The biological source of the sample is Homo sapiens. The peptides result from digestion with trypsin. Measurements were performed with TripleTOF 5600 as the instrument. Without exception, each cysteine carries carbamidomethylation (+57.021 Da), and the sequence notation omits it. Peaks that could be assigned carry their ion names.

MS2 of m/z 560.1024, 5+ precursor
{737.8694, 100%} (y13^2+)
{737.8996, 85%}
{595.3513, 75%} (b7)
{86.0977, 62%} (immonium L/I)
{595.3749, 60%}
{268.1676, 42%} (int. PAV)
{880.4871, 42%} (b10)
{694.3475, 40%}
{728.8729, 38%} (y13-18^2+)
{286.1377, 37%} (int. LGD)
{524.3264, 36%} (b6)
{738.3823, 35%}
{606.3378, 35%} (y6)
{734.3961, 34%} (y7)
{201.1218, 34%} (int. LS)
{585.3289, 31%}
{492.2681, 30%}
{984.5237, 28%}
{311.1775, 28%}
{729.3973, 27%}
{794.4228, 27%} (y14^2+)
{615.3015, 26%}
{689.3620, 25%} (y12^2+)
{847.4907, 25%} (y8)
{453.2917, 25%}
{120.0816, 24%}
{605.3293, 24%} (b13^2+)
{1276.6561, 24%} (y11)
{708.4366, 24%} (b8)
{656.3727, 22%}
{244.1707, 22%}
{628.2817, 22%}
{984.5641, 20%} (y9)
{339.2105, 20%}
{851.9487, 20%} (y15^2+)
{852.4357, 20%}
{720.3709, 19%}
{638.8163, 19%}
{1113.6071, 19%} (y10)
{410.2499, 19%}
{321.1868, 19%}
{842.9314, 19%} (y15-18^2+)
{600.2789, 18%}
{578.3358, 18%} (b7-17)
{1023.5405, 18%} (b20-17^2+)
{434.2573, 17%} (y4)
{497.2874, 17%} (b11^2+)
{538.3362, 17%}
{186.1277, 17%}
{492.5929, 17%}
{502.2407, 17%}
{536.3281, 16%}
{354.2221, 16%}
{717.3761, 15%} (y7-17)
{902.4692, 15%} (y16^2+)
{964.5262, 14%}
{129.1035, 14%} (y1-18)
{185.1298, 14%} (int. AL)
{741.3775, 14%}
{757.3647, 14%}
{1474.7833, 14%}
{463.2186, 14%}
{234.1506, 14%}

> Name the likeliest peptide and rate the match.
- GKPAVAALGDLTDLPTYEHIQTALSSK 99%

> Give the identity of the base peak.
The peak at m/z 737.8694 comes from y13^2+, that is, the last 13 residues (PTYEHIQTALSSK), charge 2+.